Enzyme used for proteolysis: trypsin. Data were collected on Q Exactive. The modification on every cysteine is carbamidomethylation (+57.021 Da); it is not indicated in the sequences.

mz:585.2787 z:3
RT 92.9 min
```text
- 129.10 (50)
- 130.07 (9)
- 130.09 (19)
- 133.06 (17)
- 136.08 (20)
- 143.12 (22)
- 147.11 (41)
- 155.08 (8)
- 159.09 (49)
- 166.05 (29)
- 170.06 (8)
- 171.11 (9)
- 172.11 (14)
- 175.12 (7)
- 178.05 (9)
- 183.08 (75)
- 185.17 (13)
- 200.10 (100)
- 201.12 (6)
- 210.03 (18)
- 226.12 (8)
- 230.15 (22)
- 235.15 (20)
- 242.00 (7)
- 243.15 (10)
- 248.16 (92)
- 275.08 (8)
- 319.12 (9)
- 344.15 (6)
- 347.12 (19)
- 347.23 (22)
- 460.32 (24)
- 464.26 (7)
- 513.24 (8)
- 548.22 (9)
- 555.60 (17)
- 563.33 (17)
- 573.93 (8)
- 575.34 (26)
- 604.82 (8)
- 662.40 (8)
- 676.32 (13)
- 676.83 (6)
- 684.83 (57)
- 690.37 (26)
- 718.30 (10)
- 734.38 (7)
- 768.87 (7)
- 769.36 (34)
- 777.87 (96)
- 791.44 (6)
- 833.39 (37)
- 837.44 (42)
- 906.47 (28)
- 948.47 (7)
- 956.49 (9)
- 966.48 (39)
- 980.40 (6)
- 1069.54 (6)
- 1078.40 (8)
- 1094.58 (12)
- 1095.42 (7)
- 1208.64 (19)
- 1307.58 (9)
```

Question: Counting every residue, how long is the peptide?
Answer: 14 residues in total.

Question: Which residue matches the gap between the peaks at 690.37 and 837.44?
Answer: Observed difference: 147.07. Matching residue: phenylalanine (F). Residue mass: 147.07.

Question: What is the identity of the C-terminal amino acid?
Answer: That is lysine (K).

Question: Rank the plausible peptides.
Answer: AQWCNKEFDDLVTK
Probability: 99%
Competing matches: none close

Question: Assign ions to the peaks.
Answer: {"y1 +K": 147.11, "y2 +T": 248.16, "y3 +V": 347.23, "y4 +L": 460.32, "y5 +D": 575.34, "y6 +D": 690.37, "y7 +F": 837.44, "y8 +E": 966.48, "y9 +K": 1094.58, "y10++ +N": 604.82, "y11++ +C": 684.83, "y12++ +W": 777.87, "b2 +AQ": 200.10, "y1-H2O": 129.10, "y1-NH3": 130.09, "y2-H2O": 230.15, "y8-H2O": 948.47, "y11-NH3++": 676.32, "y12-H2O++": 768.87, "y12-NH3++": 769.36, "y13-NH3++": 833.39, "b2-NH3": 183.08, "a2": 172.11, "VT internal": 201.12, "NK internal": 243.15, "CN internal": 275.08, "WC-CO internal": 319.12, "DDL internal": 344.15, "WC internal": 347.12, "W immonium": 159.09}

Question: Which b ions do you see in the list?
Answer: b2.

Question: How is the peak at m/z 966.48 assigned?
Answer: The identity of the m/z 966.48 peak is y8: the last 8 residues (EFDDLVTK), charge 1+.

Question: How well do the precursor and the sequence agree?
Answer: With a calculated m/z of 585.2786, the error comes to +0.1 ppm.

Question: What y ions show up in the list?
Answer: y1, y2, y3, y4, y5, y6, y7, y8, y9, y10, y11 and y12.